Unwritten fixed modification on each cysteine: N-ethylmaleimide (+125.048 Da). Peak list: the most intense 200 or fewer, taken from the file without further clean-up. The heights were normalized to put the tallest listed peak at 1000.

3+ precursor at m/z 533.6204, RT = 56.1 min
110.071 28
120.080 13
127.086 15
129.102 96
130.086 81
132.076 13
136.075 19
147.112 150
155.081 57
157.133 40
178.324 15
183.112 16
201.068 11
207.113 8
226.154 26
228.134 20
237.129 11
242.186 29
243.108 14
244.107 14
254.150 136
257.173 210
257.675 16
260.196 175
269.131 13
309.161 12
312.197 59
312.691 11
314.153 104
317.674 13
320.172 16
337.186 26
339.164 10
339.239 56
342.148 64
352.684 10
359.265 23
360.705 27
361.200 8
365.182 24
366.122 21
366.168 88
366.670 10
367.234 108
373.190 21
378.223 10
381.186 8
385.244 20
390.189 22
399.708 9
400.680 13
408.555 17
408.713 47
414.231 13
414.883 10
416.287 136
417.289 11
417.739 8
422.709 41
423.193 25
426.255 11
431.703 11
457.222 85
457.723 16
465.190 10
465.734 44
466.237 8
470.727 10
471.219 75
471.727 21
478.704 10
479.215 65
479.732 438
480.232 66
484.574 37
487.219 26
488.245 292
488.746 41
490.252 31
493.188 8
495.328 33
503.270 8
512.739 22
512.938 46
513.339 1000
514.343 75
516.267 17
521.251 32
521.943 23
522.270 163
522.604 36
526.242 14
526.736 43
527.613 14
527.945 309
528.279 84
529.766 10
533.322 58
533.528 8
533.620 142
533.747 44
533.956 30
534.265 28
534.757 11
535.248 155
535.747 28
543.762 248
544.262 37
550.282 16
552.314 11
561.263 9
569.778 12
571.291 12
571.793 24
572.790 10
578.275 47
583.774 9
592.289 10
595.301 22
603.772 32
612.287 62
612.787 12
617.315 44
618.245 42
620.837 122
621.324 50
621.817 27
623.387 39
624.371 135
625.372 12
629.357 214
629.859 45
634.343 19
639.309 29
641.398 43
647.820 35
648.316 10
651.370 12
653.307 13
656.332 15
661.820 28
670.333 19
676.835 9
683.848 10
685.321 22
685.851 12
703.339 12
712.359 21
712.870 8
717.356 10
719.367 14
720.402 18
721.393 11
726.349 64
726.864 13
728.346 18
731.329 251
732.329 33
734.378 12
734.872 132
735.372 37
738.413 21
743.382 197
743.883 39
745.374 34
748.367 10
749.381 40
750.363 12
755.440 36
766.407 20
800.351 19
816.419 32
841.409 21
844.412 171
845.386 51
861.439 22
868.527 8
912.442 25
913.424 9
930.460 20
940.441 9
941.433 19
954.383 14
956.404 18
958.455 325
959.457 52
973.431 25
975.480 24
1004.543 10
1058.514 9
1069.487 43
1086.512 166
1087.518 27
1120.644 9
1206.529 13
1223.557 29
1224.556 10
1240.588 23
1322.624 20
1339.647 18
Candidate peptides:
1) LCHVH[+15.9949]LNQPGVLK 90%
Elemental formula: C71H115N21O19S
Calculated monoisotopic mass: 1597.8399 Da
Cleavages seen: 12 of 12
Precursor neutral mass: 1597.839 Da
Assignments: 110.07 is imm. H; 127.09 is internal PG-CO; 129.10 is y1-H2O; 130.09 is y1-NH3; 147.11 is y1; 155.08 is internal PG; 228.13 is internal LN; 242.19 is y2-H2O; 243.11 is internal NQ; 254.15 is internal PGV; 257.17 is y5²⁺; 257.68 is y5²⁺ isotope; 260.20 is y2; 312.69 is y6-NH3²⁺; 314.15 is a2; 342.15 is b2; 359.27 is y3; 366.12 is internal CH; 366.17 is b5²⁺; 366.67 is b5²⁺ isotope; 367.23 is internal PGVL; 378.22 is y7²⁺; 381.19 is internal H[+15.9949]LN; 390.19 is internal HVH[+15.9949]; 416.29 is y4; 417.29 is y4 isotope; 422.71 is b6²⁺; 426.26 is y8-NH3²⁺; 465.19 is internal CHV; 470.73 is b7-H2O²⁺; 471.22 is b7-NH3²⁺; 479.73 is b7²⁺; 480.23 is b7²⁺ isotope; 503.27 is internal HVH[+15.9949]L; 513.34 is y5; 514.34 is y5 isotope; 527.61 is prec-H2O³⁺; 527.95 is prec-NH3³⁺; 528.28 is prec-NH3³⁺ isotope; 533.62 is prec³⁺; 533.96 is prec³⁺ isotope; 535.25 is b8-NH3²⁺; 535.75 is b8-NH3²⁺ isotope; 543.76 is b8²⁺; 544.26 is b8²⁺ isotope; 550.28 is a4; 552.31 is y10-NH3²⁺; 578.28 is b4; 583.77 is b9-NH3²⁺; 592.29 is b9²⁺; 612.29 is b10-NH3²⁺; 612.79 is b10-NH3²⁺ isotope; 618.25 is internal CHVH[+15.9949]; 620.84 is y11-NH3²⁺; 624.37 is y6-NH3; 625.37 is y6-NH3 isotope; 629.36 is y11²⁺; 629.86 is y11²⁺ isotope; 641.40 is y6; 661.82 is b11-NH3²⁺; 670.33 is b11²⁺; 731.33 is b5; 732.33 is b5 isotope; 734.87 is y12-NH3²⁺; 735.37 is y12-NH3²⁺ isotope; 738.41 is y7-NH3; 743.38 is y12²⁺; 743.88 is y12²⁺ isotope; 755.44 is y7; 816.42 is a6; 844.41 is b6; 868.53 is y8; 930.46 is a7; 940.44 is b7-H2O; 941.43 is b7-NH3; 958.46 is b7; 959.46 is b7 isotope; 1004.54 is y9-NH3; 1058.51 is a8; 1069.49 is b8-NH3; 1086.51 is b8; 1087.52 is b8 isotope; 1120.64 is y10; 1223.56 is b10-NH3; 1224.56 is b10-NH3 isotope; 1240.59 is b10; 1322.62 is b11-NH3; 1339.65 is b11

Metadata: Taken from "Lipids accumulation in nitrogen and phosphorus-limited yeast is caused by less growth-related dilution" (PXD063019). Species in the dataset: Yarrowia lipolytica and Rhodotorula toruloides. The digestion used trypsin. The technique used to fragment the peptides was HCD.